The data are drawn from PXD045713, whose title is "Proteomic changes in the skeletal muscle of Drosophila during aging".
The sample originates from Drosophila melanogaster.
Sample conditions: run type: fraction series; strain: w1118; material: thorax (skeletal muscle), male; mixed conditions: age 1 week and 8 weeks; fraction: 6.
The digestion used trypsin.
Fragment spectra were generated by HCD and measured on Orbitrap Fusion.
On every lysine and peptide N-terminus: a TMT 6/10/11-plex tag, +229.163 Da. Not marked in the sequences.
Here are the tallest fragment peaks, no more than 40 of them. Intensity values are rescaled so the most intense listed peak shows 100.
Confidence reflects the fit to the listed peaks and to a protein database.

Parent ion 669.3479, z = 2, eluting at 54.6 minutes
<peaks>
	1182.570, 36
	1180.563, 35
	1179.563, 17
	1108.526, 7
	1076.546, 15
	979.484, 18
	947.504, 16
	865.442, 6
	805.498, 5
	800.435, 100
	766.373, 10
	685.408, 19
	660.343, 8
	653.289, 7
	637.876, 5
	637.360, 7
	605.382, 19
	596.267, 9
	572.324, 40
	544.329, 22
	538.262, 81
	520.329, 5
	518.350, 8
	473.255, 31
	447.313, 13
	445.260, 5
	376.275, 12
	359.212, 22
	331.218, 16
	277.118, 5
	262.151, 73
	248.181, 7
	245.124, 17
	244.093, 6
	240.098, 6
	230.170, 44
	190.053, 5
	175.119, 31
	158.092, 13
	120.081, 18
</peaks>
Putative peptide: ENVLDFESR
Certainty: firm, 99%
PTMs: only the fixed ones
Chemical formula: C55[13C]4H93N14[15N]O20
Mass error: -1.0 ppm
Share of listed intensity explained: 76%
Cleavages seen: 8 of 8
Neutral mass: 1336.681 Da
Assignments:
175.119  y1
262.151  y2
538.262  y4
653.289  y5
766.373  y6
865.442  y7
979.484  y8
359.212  b1
473.255  b2
572.324  b3
685.408  b4
800.435  b5
947.504  b6
1076.546  b7
158.092  y1-NH3
245.124  y2-NH3
331.218  a1
445.260  a2
544.329  a3
660.343  precursor-H2O^2
277.118  FE internal
120.081  immonium F
230.170  whole tag